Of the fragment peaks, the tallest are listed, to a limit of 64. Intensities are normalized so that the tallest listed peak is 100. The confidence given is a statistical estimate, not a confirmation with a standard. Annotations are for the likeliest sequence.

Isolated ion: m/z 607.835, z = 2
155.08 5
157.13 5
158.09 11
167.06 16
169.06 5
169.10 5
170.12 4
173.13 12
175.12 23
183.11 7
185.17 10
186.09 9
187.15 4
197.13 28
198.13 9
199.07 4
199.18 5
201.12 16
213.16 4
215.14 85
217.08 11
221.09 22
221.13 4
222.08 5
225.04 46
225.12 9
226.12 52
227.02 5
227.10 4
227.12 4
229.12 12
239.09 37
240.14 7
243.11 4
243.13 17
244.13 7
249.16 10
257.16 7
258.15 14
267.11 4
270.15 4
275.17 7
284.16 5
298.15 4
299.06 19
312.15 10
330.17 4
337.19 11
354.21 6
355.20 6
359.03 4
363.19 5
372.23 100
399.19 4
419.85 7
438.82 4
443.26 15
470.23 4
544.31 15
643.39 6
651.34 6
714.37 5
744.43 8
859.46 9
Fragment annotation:
- a2, 215.14
- b2-H2O, 225.12
- b2, 243.13
- y2-H2O, 257.16
- y2-NH3, 258.15
- internal-TAP, 270.15
- y2, 275.17
- internal-LDT, 330.17
- y3-H2O, 354.21
- y3-NH3, 355.20
- y3, 372.23
- y4, 443.26
- y5, 544.31
- y6, 643.39
- y7, 744.43
- y8, 859.46
Interpretation: ELLDTVTAPQK
Match confidence: near certain, 99%
Other candidates: nothing close
Theoretical neutral mass: 1213.6554 Da | Matched intensity: 38% | Bond coverage: 8 of 10 | Protein: Pigment epithelium-derived factor (SERPINF1, P36955) | Measured neutral mass: 1213.655 Da

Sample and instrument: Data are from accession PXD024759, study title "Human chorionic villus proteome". Origin (species): Homo sapiens. Experimental condition: material: chorionic villus. The proteins had been digested by trypsin. Run on Q Exactive.